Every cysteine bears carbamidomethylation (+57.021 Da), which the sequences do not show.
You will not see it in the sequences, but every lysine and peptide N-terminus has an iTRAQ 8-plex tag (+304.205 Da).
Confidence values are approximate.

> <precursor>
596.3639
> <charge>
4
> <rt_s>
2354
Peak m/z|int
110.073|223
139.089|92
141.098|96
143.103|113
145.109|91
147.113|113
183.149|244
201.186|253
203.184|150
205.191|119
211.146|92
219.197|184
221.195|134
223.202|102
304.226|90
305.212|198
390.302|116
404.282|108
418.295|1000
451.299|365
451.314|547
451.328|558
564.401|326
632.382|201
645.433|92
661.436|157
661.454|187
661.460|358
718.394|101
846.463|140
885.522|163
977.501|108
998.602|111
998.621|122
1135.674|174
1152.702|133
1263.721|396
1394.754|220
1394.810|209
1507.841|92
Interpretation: IPLQELHQMILTPIK
Probability: 99%
Next best: none found
Chemical formula: C96[13C]14H188N26[15N]2O27S; Monoisotopic mass: 2381.4330 Da; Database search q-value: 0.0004; Source protein: Protein Smaug homolog 1 (SAMD4A, A0ABI7Z1U7); Protein positions: 402-416; Observed mass: 2381.426 Da; Order not fixed by the main ion series: P2-E5, L11-T12
Peak identities: 451.31 = y(1); 564.40 = y(2); 661.45 = y(3); 418.30 = b(1); 885.52 = b(5); 998.62 = b(6); 1135.67 = b(7); 1263.72 = b(8); 632.38 = b(8) 2+; 1394.75 = b(9); 1507.84 = b(10); 390.30 = a(1); 110.07 = immonium H; 305.21 = whole tag

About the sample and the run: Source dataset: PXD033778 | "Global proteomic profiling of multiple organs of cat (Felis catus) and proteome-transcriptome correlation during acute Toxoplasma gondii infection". The sample comes from Felis catus. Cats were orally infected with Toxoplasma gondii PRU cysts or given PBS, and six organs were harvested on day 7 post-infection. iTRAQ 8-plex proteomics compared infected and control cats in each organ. Sample details: time: 7 days post-infection. Protease used: trypsin. Run on TripleTOF 5600.